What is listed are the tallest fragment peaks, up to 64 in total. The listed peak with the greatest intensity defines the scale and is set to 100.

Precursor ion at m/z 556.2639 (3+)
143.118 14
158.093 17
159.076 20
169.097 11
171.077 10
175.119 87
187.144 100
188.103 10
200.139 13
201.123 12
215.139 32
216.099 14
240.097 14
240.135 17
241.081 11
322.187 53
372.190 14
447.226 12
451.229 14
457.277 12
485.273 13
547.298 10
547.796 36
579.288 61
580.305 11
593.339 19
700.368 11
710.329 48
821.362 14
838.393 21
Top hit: DAKGISQEQMQEFR
Reliability: 99%
Modified residues: none; Chemical formula: C69H111N21O25S; Theoretical neutral mass: 1665.7781 Da; Explained intensity: 59%; Source protein: F-actin cross-linking protein (ACTN4, A0A3Q2GVL2); Protein positions: 758-771; Observed mass: 1665.770 Da; Stretches of unproven order: D1-G4, S6-Q7
Peak assignments:
- 158.093: y1-17
- 159.076: a2
- 175.119: y1
- 188.103: internal SQ-28
- 200.139: internal AK
- 201.123: internal IS
- 216.099: internal SQ
- 322.187: y2
- 372.190: b4
- 451.229: y3
- 457.277: a5
- 485.273: b5
- 579.288: y4
- 700.368: b7
- 710.329: y5
- 821.362: y6-17
- 838.393: y6

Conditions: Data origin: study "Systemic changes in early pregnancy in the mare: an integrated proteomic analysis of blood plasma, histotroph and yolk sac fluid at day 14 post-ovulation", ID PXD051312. Sampled organism(s): Equus caballus. The enzyme used for digestion was trypsin. Fragmentation | HCD.